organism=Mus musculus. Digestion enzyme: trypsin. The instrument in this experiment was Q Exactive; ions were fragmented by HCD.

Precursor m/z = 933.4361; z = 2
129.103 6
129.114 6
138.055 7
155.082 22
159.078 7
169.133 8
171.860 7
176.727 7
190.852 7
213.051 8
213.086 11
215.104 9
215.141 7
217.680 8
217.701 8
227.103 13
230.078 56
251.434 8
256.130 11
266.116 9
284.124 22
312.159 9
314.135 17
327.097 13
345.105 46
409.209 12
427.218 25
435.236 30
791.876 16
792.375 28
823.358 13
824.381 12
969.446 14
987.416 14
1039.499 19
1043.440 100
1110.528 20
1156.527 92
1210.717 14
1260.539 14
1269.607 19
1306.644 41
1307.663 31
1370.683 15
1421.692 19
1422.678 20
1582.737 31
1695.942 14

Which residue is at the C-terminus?
Arginine, i.e. R.

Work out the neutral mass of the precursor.
The value is 1864.858 Da, the product of (m/z − 1.00728) and 2.

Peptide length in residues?
17 residues.

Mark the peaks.
y9 at 1043.440, y10 at 1156.527, y14 at 1582.737, y3 at 435.236, y14^2 iso1 at 792.375, int PDTI at 427.218, b2 at 155.082, b3 at 284.124, y11 at 1269.607, int PDT at 314.135, y14^2 at 791.876, int PE at 227.103, y7 at 823.358, int PD at 213.086, a3 at 256.130, b3-H2O at 266.116, int TI at 215.141, imm R at 129.114

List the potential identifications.
1. GPEPDTIIGYSGEDYPR [99%]

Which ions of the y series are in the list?
y3, y7, y9, y10, y11 and y14.